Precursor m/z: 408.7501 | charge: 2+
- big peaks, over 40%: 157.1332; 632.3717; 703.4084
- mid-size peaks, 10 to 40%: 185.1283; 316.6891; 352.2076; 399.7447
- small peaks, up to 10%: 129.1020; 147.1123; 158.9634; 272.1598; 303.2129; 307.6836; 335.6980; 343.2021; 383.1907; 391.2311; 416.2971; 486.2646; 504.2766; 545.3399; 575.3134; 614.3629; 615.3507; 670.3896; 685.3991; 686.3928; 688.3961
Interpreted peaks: 129.1020 [y1-H2O] | 147.1123 [y1] | 157.1332 [a2] | 185.1283 [b2] | 272.1598 [b3] | 303.2129 [y2] | 307.6836 [y5-H2O(2+)] | 316.6891 [y5(2+)] | 335.6980 [b6(2+)] | 343.2021 [y6-H2O(2+)] | 352.2076 [y6(2+)] | 383.1907 [b4-H2O] | 399.7447 [prec-H2O(2+)] | 416.2971 [y3] | 486.2646 [SELR internal] | 545.3399 [y4] | 614.3629 [y5-H2O] | 615.3507 [y5-NH3] | 632.3717 [y5] | 670.3896 [b6] | 685.3991 [y6-H2O] | 703.4084 [y6]
Best candidate: LASELRK
ID confidence: 0.99
Close rivals: none found
Monoisotopic mass: 815.4865 Da
Precursor error: -1.0 ppm
Bond coverage: 6 of 6
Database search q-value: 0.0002
Measured neutral mass: 815.486 Da
Stretches of unproven order: none

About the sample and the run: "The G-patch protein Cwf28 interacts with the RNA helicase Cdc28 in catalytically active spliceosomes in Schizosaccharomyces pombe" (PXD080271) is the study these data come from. The biological material was derived from Schizosaccharomyces pombe. The peptides come from proteins digested with trypsin. How were the spectra acquired? On LTQ Orbitrap Elite, using HCD.